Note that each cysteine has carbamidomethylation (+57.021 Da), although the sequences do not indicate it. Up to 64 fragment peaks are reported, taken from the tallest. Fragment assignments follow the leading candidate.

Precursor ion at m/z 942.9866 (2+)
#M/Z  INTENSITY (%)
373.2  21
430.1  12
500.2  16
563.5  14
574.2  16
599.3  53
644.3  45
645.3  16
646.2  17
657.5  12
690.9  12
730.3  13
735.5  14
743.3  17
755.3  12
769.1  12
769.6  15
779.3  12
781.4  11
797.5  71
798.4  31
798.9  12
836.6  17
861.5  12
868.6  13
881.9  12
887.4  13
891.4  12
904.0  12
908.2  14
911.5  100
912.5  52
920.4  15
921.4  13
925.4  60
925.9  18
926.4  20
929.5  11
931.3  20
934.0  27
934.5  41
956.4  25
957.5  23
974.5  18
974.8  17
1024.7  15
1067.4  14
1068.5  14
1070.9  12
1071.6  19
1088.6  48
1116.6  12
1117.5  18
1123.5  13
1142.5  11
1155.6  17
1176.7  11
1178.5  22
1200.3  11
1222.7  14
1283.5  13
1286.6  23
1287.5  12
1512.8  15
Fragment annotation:
  911.5 y8
  797.5 y7
  599.3 y5
  912.5 y8 M+1
  1088.6 b10
  934.5 precursor-H2O^2
  798.4 y7 M+1
  956.4 b9-H2O
  1286.6 b12
  373.2 y3
  1071.6 b10-NH3
  974.5 b9
  1155.6 y10
  1512.8 b14
  1024.7 y9
  730.3 b7
  861.5 b8
  1287.5 b12 M+1
Peptide candidates:
* TLVSSLEMLNPTPEPTR, 0.90
Modified residues: none
Elemental formula: C81H137N21O28S
Intensity explained: 44%
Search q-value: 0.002
From protein: Plastid lipid-associated protein/fibrillin conserved domain-containing protein (AB1Y20_017313, A0AB34JK46)
Protein's organism: Prymnesium parvum
Measured neutral mass: 1883.959 Da

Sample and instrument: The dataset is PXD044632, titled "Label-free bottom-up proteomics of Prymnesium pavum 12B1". This one is from Prymnesium parvum. Recorded for this sample: strain: 12B1; material: lyophilized cell pellet; extract: tryptic peptides (urea/SDS lysate). Protease: trypsin. Precursors were fragmented using CID; instrument: Orbitrap Fusion. Low-resolution MS/MS; allow 0.5 m/z on fragment masses.